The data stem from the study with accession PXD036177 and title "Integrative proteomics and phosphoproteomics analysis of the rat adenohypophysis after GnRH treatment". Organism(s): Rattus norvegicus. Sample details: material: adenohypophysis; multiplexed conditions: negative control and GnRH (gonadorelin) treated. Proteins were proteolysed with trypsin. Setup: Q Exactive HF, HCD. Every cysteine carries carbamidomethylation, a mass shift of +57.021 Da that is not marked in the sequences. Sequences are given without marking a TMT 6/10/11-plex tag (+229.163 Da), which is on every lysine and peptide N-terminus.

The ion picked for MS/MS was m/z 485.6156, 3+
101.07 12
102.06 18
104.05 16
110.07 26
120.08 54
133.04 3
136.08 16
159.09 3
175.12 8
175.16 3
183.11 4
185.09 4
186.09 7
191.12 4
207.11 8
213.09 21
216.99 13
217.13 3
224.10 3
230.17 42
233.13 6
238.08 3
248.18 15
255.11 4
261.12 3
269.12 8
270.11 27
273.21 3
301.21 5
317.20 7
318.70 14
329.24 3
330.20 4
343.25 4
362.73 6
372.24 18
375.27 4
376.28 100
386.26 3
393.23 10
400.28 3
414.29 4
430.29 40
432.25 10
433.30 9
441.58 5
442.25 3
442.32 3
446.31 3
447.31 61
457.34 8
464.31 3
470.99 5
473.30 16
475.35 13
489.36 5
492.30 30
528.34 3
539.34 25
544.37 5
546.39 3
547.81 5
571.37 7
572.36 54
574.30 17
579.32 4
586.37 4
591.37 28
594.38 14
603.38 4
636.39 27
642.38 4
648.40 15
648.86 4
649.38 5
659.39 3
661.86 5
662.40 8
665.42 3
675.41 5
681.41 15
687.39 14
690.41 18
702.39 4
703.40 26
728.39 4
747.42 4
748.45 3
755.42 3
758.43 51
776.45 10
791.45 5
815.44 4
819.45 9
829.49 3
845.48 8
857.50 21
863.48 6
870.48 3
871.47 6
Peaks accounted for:
- 102.06: imm E
- 136.08: imm Y
- 230.17: cleaved tag
- 317.20: b1+
- 318.70: y3++
- 376.28: y1+
- 430.29: b2+
- 539.34: y2+
- 636.39: y3+
- 690.41: b4+
- 747.42: y4-H2O+
- 791.45: a5+
- 819.45: b5+
ID: SLPYEPYK
Confidence: firm
Chemical formula: C64[13C]8H109N11[15N]2O18
Precursor mass error: +1.9 ppm
Share of listed intensity explained: 27%
Bonds covered: 6 of 7
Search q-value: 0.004
Protein match: Macrophage immunometabolism regulator (Macir, A6JR86)
Taxon: Rattus norvegicus
Order taken from the database: P3-Y4
Likely also present: YVVGQSFAK, charge 3, m/z 486.29; its peaks: y2+ 447.31, b2+ 492.30, b3+ 591.37, y3+ 594.38, b4+ 648.40, y4+ 681.41, b5+ 776.45, b6+ 863.48